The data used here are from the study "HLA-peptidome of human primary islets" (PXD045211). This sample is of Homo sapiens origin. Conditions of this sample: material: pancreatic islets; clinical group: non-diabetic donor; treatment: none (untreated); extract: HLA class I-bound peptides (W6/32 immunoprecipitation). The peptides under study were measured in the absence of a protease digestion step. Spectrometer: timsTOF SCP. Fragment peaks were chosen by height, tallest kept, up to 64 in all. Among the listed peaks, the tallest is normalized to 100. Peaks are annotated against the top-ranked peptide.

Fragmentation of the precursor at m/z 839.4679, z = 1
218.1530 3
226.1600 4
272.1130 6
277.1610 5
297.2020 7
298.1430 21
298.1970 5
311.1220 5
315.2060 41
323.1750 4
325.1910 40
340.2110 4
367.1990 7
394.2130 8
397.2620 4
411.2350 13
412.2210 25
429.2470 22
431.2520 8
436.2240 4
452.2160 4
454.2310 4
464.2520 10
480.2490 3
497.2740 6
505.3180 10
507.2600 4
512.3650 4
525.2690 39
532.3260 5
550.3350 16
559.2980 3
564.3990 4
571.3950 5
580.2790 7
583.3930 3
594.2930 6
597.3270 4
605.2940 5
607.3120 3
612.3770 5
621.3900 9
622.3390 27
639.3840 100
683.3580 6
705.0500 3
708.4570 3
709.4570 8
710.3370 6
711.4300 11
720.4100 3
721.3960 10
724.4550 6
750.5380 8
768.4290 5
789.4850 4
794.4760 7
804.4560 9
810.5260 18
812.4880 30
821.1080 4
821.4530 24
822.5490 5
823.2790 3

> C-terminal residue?
Alanine, symbol A.

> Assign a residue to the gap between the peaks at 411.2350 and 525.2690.
The separation is 114.0340, consistent with asparagine (N) at residue mass 114.0429.

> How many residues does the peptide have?
Peptide length = 8 residues.

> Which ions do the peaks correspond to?
mz,ion
218.1530,y2
315.2060,y3
429.2470,y4
639.3840,y6
298.1430,b3
411.2350,b4
525.2690,b5
622.3390,b6
412.2210,y4-NH3
507.2600,b5-H2O
605.2940,b6-NH3
497.2740,a5
821.4530,precursor-H2O
226.1600,int(PK)
325.1910,int(PLN)
550.3350,int(PLNPK)

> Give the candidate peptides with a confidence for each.
  EAPLNPKA [confident, 98%]

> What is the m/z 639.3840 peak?
The ion at m/z 639.3840 is y6, corresponding to the last 6 residues (PLNPKA), charge 1+.

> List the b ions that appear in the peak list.
b3, b4, b5 and b6.

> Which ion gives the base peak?
Ion y6 is the peak at m/z 639.3840: the last 6 residues (PLNPKA), charge 1+.

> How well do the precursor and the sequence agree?
We calculate m/z 839.4621, so the error is +6.9 ppm.